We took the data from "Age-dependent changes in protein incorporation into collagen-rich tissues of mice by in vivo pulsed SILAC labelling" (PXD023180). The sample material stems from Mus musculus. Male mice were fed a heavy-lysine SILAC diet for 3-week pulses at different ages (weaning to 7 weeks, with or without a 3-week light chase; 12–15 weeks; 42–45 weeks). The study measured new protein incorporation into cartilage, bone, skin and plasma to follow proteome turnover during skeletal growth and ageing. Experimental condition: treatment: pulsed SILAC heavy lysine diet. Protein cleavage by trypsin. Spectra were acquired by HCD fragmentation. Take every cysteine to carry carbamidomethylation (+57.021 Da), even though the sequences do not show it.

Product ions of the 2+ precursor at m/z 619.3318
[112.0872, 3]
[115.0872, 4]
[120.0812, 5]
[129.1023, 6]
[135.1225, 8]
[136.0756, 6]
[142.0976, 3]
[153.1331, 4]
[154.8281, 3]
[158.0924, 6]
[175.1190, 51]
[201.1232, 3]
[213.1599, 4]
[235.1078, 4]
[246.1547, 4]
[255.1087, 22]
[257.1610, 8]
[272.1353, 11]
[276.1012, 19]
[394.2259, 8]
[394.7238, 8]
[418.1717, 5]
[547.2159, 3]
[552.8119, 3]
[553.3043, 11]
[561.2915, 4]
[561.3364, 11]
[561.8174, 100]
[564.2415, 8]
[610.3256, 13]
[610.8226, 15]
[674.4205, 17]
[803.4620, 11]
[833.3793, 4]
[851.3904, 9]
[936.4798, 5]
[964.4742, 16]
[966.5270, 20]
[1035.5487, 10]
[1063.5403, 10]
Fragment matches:
175.1190	y1
561.3364	y5
674.4205	y6
803.4620	y7
966.5270	y8
561.8174	y9++
272.1353	b2
564.2415	b4
851.3904	b7
964.4742	b8
1063.5403	b9
158.0924	y1-NH3
257.1610	y2-NH3
552.8119	y9-H2O++
553.3043	y9-NH3++
255.1087	b2-NH3
418.1717	b3-NH3
547.2159	b4-NH3
833.3793	b7-H2O
936.4798	a8
1035.5487	a9
610.3256	p-H2O++
610.8226	p-NH3++
201.1232	int. IS
213.1599	int. LV
112.0872	R-NH3 immonium
136.0756	Y immonium
Sequence: DRYEISSLVR
Posterior probability: 99%
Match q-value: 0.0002
Protein match: Aggrecan core protein (Acan, Q61282)